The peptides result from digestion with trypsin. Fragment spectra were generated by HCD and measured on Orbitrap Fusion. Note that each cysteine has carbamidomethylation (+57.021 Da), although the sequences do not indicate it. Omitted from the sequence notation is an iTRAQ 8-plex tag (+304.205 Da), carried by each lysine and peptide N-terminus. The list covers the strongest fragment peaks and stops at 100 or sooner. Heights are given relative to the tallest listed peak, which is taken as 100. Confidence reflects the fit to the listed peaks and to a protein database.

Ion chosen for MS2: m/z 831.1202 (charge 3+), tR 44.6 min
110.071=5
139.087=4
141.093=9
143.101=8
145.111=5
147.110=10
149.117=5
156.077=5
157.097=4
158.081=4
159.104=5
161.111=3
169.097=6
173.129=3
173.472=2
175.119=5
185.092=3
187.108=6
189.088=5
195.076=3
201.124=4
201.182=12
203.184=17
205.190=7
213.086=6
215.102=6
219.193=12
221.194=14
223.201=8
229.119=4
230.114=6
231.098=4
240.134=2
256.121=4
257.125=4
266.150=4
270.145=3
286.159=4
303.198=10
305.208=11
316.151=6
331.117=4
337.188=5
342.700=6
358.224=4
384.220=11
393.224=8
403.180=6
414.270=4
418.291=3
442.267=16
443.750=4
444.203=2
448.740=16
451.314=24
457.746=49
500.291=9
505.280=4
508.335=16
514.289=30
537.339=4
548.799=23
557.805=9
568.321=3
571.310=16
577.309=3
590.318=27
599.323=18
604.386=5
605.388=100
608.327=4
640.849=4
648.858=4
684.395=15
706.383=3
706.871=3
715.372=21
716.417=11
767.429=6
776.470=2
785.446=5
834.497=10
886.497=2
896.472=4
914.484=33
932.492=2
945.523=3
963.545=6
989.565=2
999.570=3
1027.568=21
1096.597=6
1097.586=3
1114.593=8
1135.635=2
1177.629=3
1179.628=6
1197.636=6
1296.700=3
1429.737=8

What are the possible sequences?
HELTEISTVDVETQPGK, 0.99

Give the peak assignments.
immonium H (110.071) | internal IS-CO (173.129) | internal VD-CO (187.108) | internal IS (201.124) | internal TE-H2O (213.086) | internal VD (215.102) | internal VE (229.119) | internal TQ (230.114) | internal TE (231.098) | b2²⁺ (286.159) | y3²⁺ (303.198) | internal TVD (316.151) | b3²⁺ (342.700) | b4-H2O²⁺ (384.220) | b4²⁺ (393.224) | internal STVD (403.180) | a1 (414.270) | b1 (442.267) | b5-H2O²⁺ (448.740) | y1 (451.314) | b5²⁺ (457.746) | b6-H2O²⁺ (505.280) | y2 (508.335) | b6²⁺ (514.289) | b7-H2O²⁺ (548.799) | b7²⁺ (557.805) | b2 (571.310) | b8-H2O²⁺ (599.323) | y3 (605.388) | b8²⁺ (608.327) | b9-H2O²⁺ (648.858) | b3 (684.395) | b10²⁺ (715.372) | y4-NH3 (716.417) | b4-H2O (767.429) | b4 (785.446) | y5 (834.497) | b5-H2O (896.472) | b5 (914.484) | y6-H2O (945.523) | y6 (963.545) | a6 (999.570) | b6 (1027.568) | b7-H2O (1096.597) | b7 (1114.593) | y8 (1177.629) | b8-H2O (1197.636) | b9-H2O (1296.700) | b10 (1429.737)

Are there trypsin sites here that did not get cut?
Missed cleavages: none.

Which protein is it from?
AHNAK nucleoprotein (AHNAK, A0ABB5UP96), residues 188 to 204; the same sequence is also encoded elsewhere (other genes: 7).

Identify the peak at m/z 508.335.
m/z 508.335, ion y2, the last 2 residues (GK), charge 1+.